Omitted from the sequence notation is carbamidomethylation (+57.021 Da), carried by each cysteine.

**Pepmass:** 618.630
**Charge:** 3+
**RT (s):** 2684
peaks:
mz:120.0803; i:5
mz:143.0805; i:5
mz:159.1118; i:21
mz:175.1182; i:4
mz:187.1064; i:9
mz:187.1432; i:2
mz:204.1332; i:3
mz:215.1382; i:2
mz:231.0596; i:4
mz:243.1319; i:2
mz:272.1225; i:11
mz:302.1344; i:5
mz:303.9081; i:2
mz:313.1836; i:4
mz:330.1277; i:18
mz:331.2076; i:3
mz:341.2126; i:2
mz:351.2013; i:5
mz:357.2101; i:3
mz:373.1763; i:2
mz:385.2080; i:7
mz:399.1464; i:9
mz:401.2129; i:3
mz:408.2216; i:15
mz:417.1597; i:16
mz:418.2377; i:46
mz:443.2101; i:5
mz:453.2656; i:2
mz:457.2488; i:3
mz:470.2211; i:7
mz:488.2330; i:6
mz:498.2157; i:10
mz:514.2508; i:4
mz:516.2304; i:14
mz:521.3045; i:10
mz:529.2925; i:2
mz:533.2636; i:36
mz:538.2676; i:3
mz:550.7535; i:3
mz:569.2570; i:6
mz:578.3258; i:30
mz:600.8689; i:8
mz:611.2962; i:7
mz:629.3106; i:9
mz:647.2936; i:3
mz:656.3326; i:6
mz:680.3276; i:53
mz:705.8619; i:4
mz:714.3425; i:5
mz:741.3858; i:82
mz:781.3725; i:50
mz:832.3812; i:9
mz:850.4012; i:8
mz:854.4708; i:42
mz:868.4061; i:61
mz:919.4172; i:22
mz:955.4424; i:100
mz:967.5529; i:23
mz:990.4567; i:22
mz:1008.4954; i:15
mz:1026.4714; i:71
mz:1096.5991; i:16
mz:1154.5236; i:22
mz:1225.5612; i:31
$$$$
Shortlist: {"SVDDVIAQASSTFDSGVR": "99%"}
Modified residues: none; Chemical formula: C77H124N22O31; Calculated mass: 1852.8803 Da; Share of listed intensity explained: 62%; Protein match: Uncharacterized protein (PPAR00522_LOCUS16029, A0A6U0XHU4); Observed mass: 1852.868 Da
Assigned peaks: immonium F at 120.0803 | a2 at 159.1118 | y1 at 175.1182 | b2 at 187.1064 | int(DD) at 231.0596 | b3 at 302.1344 | int(IAQ) at 313.1836 | int(VDD) at 330.1277 | y3 at 331.2076 | b4-18 at 399.1464 | y4-17 at 401.2129 | b4 at 417.1597 | y4 at 418.2377 | int(DDVI) at 443.2101 | a5 at 488.2330 | b5-18 at 498.2157 | b5 at 516.2304 | y5 at 533.2636 | y11-17(2+) at 569.2570 | b6-18 at 611.2962 | b6 at 629.3106 | y6 at 680.3276 | y7 at 781.3725 | y8-18 at 850.4012 | y8 at 868.4061 | y9 at 955.4424 | y10 at 1026.4714 | y11 at 1154.5236 | y12 at 1225.5612

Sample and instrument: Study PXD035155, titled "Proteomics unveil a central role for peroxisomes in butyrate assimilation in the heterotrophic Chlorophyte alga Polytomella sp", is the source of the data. The specimen is from Polytomella sp. SAG 198.80. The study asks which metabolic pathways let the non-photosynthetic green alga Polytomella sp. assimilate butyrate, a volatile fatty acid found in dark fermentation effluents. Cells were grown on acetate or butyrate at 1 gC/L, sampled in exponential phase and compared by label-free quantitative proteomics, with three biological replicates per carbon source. The sample: strain: SAG 198.80; material: cells; medium: HAP medium with acetate (1 gC/L); time: exponential growth phase. Protein digestion was performed with trypsin. Instrument of acquisition: Q Exactive HF.